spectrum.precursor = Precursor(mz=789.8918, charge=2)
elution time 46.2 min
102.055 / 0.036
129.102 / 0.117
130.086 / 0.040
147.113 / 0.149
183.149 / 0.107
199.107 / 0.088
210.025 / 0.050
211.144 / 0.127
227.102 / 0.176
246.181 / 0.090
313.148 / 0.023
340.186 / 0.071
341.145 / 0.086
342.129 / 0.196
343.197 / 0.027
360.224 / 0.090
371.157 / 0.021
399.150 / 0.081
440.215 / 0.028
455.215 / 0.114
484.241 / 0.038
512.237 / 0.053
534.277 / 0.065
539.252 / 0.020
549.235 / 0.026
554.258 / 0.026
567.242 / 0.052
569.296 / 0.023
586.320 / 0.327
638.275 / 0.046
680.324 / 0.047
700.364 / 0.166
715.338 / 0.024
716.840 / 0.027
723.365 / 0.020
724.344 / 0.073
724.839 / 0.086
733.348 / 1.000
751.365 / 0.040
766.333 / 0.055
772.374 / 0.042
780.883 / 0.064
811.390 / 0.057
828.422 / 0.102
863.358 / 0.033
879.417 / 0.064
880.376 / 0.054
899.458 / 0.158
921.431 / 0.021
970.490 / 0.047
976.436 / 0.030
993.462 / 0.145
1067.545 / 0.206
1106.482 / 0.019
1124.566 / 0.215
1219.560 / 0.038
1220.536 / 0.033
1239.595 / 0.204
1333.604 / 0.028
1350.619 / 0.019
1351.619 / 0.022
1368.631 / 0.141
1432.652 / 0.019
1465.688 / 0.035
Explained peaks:
- E immonium, 102.055
- y1-H2O, 129.102
- y1-NH3, 130.086
- y1, 147.113
- a2, 183.149
- PE-CO internal, 199.107
- b2, 211.144
- PE internal, 227.102
- y2, 246.181
- b3, 340.186
- NPE internal, 341.145
- PED internal, 342.129
- y3-NH3, 343.197
- y3, 360.224
- PEDG internal, 399.150
- PENV internal, 440.215
- b4, 455.215
- a5, 484.241
- b5, 512.237
- y10++, 534.277
- PEDGPA internal, 567.242
- y5-NH3, 569.296
- y5, 586.320
- b7, 680.324
- y6, 700.364
- a8, 723.365
- y14-H2O++, 724.344
- y14-NH3++, 724.839
- y14++, 733.348
- b8, 751.365
- precursor-H2O++, 780.883
- y7-NH3, 811.390
- y7, 828.422
- b9, 879.417
- y8, 899.458
- y9, 970.490
- b10-NH3, 976.436
- b10, 993.462
- y10, 1067.545
- y11, 1124.566
- b12, 1219.560
- y12, 1239.595
- b13, 1333.604
- y13-H2O, 1350.619
- y13-NH3, 1351.619
- y13, 1368.631
- y14, 1465.688
Sequence: IPEDGPAAQNPENVK (prob. 0.99)
Molecular formula: C67H107N19O25
Calculated monoisotopic mass: 1577.7686 Da
Backbone bonds with an ion: 13 of 14
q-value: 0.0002
Protein match: 2-oxoglutarate dehydrogenase complex component E1 (OGDH, Q02218)
Position in protein: 885-899
Observed mass: 1577.769 Da
Residues whose order the peaks leave open: P11-E12

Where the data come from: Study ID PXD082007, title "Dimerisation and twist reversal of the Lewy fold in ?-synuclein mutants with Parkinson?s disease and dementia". The sample was prepared from Homo sapiens. enzyme=trypsin. Which fragmentation method? HCD.